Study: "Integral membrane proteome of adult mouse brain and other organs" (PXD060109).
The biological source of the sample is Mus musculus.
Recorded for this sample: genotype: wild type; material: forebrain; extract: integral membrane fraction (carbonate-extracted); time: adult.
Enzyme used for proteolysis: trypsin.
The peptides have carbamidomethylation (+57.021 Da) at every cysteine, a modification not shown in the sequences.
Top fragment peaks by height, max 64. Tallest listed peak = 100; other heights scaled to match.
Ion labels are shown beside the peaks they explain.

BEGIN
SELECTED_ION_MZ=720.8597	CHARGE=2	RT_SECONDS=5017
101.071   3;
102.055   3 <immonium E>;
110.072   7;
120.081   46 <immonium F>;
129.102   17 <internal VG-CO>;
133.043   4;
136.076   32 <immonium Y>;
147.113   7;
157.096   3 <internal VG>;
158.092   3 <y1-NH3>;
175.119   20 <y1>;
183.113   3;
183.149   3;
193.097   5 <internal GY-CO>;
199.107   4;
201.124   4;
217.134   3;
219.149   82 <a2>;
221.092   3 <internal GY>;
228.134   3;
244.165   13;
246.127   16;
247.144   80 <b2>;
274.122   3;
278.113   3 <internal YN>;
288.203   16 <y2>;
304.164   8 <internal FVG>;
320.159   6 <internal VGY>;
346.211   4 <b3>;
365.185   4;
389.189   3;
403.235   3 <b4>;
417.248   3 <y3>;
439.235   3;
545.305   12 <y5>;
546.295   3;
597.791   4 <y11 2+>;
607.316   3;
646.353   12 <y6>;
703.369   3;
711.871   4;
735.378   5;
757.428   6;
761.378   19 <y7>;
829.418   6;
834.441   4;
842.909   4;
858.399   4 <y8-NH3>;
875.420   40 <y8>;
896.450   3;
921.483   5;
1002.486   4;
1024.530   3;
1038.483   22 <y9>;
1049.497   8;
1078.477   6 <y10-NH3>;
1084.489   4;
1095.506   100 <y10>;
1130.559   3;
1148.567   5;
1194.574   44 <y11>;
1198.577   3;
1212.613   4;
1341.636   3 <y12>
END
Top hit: VFVGYNS(+27.99)TGAELR, strong, 90%
Chemical formula: C64H97N17O21; Calculated mass: 1439.7045 Da; Intensity explained: 79%; Observed mass: 1439.705 Da; Order not fixed by the main ion series: G9-A10